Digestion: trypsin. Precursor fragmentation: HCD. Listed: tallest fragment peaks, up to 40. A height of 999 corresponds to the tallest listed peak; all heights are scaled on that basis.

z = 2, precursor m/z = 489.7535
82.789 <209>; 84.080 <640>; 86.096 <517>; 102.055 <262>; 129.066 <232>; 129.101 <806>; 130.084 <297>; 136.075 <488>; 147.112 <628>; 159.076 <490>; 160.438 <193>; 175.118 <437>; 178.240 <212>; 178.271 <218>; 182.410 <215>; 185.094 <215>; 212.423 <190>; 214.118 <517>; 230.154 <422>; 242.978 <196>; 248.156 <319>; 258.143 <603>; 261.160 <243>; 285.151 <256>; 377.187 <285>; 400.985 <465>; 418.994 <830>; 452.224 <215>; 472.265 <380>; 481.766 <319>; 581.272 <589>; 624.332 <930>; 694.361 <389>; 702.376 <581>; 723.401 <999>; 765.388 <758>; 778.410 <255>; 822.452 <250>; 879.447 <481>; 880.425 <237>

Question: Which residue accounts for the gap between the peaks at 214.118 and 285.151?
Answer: For a gap of 71.033, the match is alanine (A), with residue mass 71.037.

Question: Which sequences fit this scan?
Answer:
- VNALEYNR (confident)

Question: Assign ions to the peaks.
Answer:
ion	m/z
imm(L/I)	86.096
imm(E)	102.055
imm(Y)	136.075
y1	175.118
b2	214.118
b3	285.151
y3	452.224
y4	581.272
y5	694.361
y6	765.388
y7	879.447

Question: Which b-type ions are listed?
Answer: b2 and b3.

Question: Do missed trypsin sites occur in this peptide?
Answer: Missed cleavages: none.

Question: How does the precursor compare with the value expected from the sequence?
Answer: Error in ppm: -0.6 (calculated m/z 489.7538).